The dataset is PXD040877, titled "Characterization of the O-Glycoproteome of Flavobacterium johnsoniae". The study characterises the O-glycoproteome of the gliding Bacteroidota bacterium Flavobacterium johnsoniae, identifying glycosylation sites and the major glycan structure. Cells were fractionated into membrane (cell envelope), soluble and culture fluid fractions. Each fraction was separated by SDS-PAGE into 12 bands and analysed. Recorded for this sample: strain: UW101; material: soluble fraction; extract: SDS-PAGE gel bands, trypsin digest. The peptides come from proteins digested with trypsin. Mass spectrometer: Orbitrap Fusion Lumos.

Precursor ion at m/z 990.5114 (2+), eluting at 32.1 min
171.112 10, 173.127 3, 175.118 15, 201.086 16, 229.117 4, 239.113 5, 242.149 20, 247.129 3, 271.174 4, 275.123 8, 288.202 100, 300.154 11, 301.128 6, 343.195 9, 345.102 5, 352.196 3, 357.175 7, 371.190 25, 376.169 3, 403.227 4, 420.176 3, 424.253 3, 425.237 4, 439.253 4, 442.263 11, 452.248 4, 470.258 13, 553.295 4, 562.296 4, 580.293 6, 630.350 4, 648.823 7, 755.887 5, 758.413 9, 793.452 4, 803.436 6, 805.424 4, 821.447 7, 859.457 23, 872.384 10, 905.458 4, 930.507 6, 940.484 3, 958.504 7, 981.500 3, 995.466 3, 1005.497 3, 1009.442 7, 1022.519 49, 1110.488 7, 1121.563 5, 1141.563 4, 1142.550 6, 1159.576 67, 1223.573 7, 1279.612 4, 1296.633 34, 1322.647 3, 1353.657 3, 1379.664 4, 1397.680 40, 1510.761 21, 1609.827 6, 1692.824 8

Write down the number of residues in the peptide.
It has 17 residues.

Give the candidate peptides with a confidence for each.
GIAEVITHHYTQNIDLR (prob. 0.99)

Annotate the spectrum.
y2 (288.202), y9 (1159.576), y8 (1022.519), y11 (1397.680), y10 (1296.633), b4 (371.190), y7 (859.457), y12 (1510.761), b3 (242.149), internal-AE (201.086), y1 (175.118), b5 (470.258), a5 (442.263), internal-AEV (300.154), b2 (171.112), y6 (758.413), a4 (343.195), b15 (1692.824), internal-HH (275.123), b9 (958.504), y10^2 (648.823), b8 (821.447), y13 (1609.827), a9 (930.507), b8-18 (803.436), y9^2 (580.293), y9-17 (1142.550), internal-HY (301.128), y12^2 (755.887), internal-TH (239.113), b10 (1121.563), y3 (403.227), y5 (630.350), a8 (793.452), y2-17 (271.174), internal-EV (229.117), y13^2 (805.424), y15^2 (905.458), b5-18 (452.248), y9-18 (1141.563), y10-17 (1279.612), y11-18 (1379.664), precursor-18^2 (981.500), internal-ITH (352.196), internal-THH (376.169), internal-HH-28 (247.129), y8-17 (1005.497)

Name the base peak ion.
That's y2 at m/z 288.202, in other words the last 2 residues (LR), charge 1+.

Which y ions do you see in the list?
y1, y2, y3, y5, y6, y7, y8, y9, y10, y11, y12, y13 and y15.

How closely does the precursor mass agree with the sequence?
The calculated value is m/z 990.5185, and the resulting error is -7.2 ppm.